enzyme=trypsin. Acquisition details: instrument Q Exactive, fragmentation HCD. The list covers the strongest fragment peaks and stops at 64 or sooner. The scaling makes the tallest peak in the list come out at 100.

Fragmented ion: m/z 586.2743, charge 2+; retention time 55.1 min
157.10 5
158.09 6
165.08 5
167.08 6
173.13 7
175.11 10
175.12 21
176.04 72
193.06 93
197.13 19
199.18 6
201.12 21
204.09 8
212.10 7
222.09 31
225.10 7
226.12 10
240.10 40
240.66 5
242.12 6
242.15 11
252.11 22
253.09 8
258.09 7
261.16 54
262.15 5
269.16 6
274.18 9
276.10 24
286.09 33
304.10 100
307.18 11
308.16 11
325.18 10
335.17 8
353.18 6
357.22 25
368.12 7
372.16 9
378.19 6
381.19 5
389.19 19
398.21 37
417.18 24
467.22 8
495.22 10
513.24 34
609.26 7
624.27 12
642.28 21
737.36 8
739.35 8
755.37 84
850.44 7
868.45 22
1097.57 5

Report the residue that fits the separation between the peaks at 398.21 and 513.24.
The residue matching the gap of 115.03 is aspartate (D), residue mass 115.03.

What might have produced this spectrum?
(+27.99)-M(+15.99)QILEDHNK
Chance of being right: 90%

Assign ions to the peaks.
304.10	b2
755.37	y6
176.04	b1
261.16	y2
240.10	b2-CH4SO
398.21	y3
513.24	y4
286.09	b2-H2O
417.18	b3
276.10	a2
252.11	internal HN
868.45	y7
642.28	y5
389.19	a3
624.27	y5-H2O
242.15	internal QI
737.36	y6-H2O
253.09	internal DH
850.44	y7-H2O
225.10	internal DH-CO
378.19	y6(2+)
353.18	b3-CH4SO
381.19	y3-NH3

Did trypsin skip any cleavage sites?
None were missed.

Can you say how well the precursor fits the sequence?
m/z (calc) = 586.2742; error = +0.1 ppm.

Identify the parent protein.
Dystrophin (Dmd, P11531), residues 3569 to 3577 (other genes whose proteins hold it: 2).

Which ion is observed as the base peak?
The signal at m/z 304.10 is annotated b2: the first 2 residues (MQ), charge 1+.